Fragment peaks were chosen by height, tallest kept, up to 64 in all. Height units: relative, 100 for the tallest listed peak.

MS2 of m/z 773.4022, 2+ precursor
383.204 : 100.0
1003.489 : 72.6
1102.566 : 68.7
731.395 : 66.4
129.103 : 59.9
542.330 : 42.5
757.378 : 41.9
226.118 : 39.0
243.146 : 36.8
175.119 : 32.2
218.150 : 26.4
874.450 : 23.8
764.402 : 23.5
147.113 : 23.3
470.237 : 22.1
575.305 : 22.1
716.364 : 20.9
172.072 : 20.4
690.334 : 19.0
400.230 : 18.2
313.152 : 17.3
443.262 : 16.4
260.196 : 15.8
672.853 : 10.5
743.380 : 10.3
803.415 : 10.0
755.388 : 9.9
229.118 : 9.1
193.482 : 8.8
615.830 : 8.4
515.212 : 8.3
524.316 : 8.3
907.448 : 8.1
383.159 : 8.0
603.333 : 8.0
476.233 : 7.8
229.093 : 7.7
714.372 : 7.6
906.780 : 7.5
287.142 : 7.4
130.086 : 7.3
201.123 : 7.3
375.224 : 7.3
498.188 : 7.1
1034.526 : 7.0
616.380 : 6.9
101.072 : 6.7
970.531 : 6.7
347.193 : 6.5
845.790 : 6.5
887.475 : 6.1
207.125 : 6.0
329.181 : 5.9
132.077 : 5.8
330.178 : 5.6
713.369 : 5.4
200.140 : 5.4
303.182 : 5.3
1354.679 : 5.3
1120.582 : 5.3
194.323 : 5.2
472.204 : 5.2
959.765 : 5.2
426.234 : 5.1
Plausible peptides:
- LSNKVEAIDVEEAK as its M+1 isotope (fairly confident)
Calculated monoisotopic mass: 1543.8094 Da | Backbone bonds with an ion: 13 of 13 | Order not shown by the fragments: none
Identified fragments:
383.204 : 100.0 "unknown"
1003.489 : 72.6 "y9"
1102.566 : 68.7 "y10"
731.395 : 66.4 "unknown"
129.103 : 59.9 "y1-H2O"
542.330 : 42.5 "b5"
757.378 : 41.9 "unknown"
226.118 : 39.0 "unknown"
243.146 : 36.8 "unknown"
175.119 : 32.2 "unknown"
218.150 : 26.4 "y2"
874.450 : 23.8 "y8"
764.402 : 23.5 "precursor-NH3++"
147.113 : 23.3 "y1"
470.237 : 22.1 "unknown"
575.305 : 22.1 "y5"
716.364 : 20.9 "y13++"
172.072 : 20.4 "unknown"
690.334 : 19.0 "y6"
400.230 : 18.2 "unknown"
313.152 : 17.3 "unknown"
443.262 : 16.4 "b4"
260.196 : 15.8 "unknown"
672.853 : 10.5 "y12++"
743.380 : 10.3 "unknown"
803.415 : 10.0 "y7"
755.388 : 9.9 "unknown"
229.118 : 9.1 "unknown"
193.482 : 8.8 "unknown"
615.830 : 8.4 "y11++"
515.212 : 8.3 "unknown"
524.316 : 8.3 "b5-H2O"
907.448 : 8.1 "unknown"
383.159 : 8.0 "unknown"
603.333 : 8.0 "unknown"
476.233 : 7.8 "y4"
229.093 : 7.7 "unknown"
714.372 : 7.6 "unknown"
906.780 : 7.5 "unknown"
287.142 : 7.4 "unknown"
130.086 : 7.3 "y1-NH3"
201.123 : 7.3 "b2"
375.224 : 7.3 "unknown"
498.188 : 7.1 "unknown"
1034.526 : 7.0 "unknown"
616.380 : 6.9 "unknown"
101.072 : 6.7 "unknown"
970.531 : 6.7 "b9"
347.193 : 6.5 "y3"
845.790 : 6.5 "unknown"
887.475 : 6.1 "unknown"
207.125 : 6.0 "unknown"
329.181 : 5.9 "y3-H2O"
132.077 : 5.8 "unknown"
330.178 : 5.6 "int SNK"
713.369 : 5.4 "unknown"
200.140 : 5.4 "y2-H2O"
303.182 : 5.3 "unknown"
1354.679 : 5.3 "unknown"
1120.582 : 5.3 "unknown"
194.323 : 5.2 "unknown"
472.204 : 5.2 "unknown"
959.765 : 5.2 "unknown"
426.234 : 5.1 "b4-NH3"

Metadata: Sample origin: Homo sapiens. Protease: trypsin. Fragmentation was done with HCD.